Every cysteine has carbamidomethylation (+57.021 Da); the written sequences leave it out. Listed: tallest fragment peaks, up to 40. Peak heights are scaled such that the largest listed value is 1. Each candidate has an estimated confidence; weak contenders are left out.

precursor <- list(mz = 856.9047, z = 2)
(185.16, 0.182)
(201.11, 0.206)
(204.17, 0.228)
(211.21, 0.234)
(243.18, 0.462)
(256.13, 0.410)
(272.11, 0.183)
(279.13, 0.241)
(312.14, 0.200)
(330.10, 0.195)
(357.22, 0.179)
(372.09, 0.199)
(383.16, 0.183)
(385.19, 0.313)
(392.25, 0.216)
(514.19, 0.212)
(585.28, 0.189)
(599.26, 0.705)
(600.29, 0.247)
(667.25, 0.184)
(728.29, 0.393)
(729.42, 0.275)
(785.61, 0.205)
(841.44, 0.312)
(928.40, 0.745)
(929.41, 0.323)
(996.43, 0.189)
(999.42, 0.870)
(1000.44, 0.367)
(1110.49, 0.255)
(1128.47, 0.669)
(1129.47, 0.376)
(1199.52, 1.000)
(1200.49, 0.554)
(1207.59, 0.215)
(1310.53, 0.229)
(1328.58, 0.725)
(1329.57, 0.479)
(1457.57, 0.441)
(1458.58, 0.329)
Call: AALEEAEASLEHEEGK (prob. 99%)
Precursor error: +2.8 ppm | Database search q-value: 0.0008 | Observed mass: 1711.795 Da | Specificity: one end was not made by the enzyme | Order taken from the database: A1-L3, H12-E14, G15-K16
Peak labels:
1199.52	y(11)
999.42	y(9)
928.40	y(8)
1328.58	y(12)
599.26	y(5)
1128.47	y(10)
1200.49	y(11) isotope
1329.57	y(12) isotope
1457.57	y(13)
256.13	b(3)
728.29	y(6)
1129.47	y(10) isotope
1000.44	y(9) isotope
1458.58	y(13) isotope
929.41	y(8) isotope
385.19	b(4)
841.44	y(7)
1110.49	y(10)-H2O
1310.53	y(12)-H2O
204.17	y(2)
514.19	b(5)
585.28	b(6)
357.22	a(4)

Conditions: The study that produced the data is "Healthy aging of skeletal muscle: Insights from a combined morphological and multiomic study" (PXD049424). Organism: Homo sapiens. Experimental condition: material: skeletal muscle biopsy; clinical group: healthy (no neuromuscular disorder); extract: whole tissue protein lysate, tryptic digest. Proteins were subjected to digestion with trypsin. Data were collected with HCD fragmentation on Orbitrap Fusion Lumos. Fragment masses are of low resolution, good to about 0.5 m/z.